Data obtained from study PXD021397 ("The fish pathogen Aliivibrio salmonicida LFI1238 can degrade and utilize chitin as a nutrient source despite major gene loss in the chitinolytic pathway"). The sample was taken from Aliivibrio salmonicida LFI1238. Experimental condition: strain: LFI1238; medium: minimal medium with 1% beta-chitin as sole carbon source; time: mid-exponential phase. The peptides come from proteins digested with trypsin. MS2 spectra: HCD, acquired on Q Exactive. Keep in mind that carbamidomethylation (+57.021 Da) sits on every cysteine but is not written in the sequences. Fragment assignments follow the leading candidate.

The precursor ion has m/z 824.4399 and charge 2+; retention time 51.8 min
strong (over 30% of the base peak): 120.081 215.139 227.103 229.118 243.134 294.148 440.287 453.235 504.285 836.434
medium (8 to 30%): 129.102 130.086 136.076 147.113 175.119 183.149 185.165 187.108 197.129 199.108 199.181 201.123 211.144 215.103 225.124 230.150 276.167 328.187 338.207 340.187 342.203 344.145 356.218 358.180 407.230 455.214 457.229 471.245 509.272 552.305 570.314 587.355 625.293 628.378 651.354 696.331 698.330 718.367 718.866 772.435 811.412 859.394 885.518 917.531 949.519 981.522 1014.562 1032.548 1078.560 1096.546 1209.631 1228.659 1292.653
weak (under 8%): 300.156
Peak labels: 147.113: y1; 294.148: y2; 407.230: y3; 504.285: y4; 651.354: y5; 836.434: y7; 949.519: y8; 1078.560: y9; 1292.653: y11; 243.134: b2; 356.218: b3; 471.245: b4; 570.314: b5; 129.102: y1-H2O; 130.086: y1-NH3; 230.150: y2-CH4SO; 440.287: y4-CH4SO; 587.355: y5-CH4SO; 772.435: y7-CH4SO; 885.518: y8-CH4SO; 1014.562: y9-CH4SO; 1228.659: y11-CH4SO; 225.124: b2-H2O; 338.207: b3-H2O; 453.235: b4-H2O; 552.305: b5-H2O; 215.139: a2; 183.149: internal PI-CO; 187.108: internal DV-CO; 201.123: internal LD-CO; 211.144: internal PI; 215.103: internal DV; 229.118: internal LD; 300.156: internal ELG; 328.187: internal LDV; 342.203: internal LLD; 344.145: internal DVE; 358.180: internal PIM(ox); 457.229: internal LDVE; 120.081: imm F
Rank 1: ELLDVELGQFPIM(ox)K [very strong]
Modified residues: oxidation on M13 | Formula: C75H122N16O23S | Calculated mass: 1646.8589 Da | Precursor mass error: +3.8 ppm | Matched intensity: 73% | From protein: Aspartate--tRNA ligase (aspS, B6EGJ1) | Species: Aliivibrio salmonicida | Precursor neutral mass: 1646.865 Da | Order taken from the database: E1-L2, G8-Q9